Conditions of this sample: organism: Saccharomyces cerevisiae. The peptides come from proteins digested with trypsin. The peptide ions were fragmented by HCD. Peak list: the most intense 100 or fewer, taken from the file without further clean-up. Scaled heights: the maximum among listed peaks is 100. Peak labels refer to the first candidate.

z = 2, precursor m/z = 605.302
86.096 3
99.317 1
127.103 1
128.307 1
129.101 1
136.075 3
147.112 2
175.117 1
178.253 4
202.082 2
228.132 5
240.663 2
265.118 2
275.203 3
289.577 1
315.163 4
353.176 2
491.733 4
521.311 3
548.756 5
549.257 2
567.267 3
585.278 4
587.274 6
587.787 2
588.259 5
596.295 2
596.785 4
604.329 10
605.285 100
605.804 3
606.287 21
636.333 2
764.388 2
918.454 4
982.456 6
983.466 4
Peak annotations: {"86.096": "immonium L/I", "129.101": "y1-H2O", "147.112": "y1", "202.082": "internal NS", "228.132": "b2", "275.203": "y2", "315.163": "b3", "491.733": "y8++", "521.311": "y4", "548.756": "y9++", "549.257": "y9++ iso1", "596.295": "precursor-H2O++", "596.785": "precursor-NH3++", "636.333": "y5", "764.388": "y6", "982.456": "y8", "983.466": "y8 iso1"}
ID: INSMQDVM[Oxidation]KK
Assignment confidence: 99%
Not ruled out: n/a
Modified residues: oxidation on M8; Chemical formula: C49H88N14O17S2; Explained intensity: 23%; Backbone bonds with an ion: 8 of 9; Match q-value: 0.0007; Residues the ladder does not order: V7-M8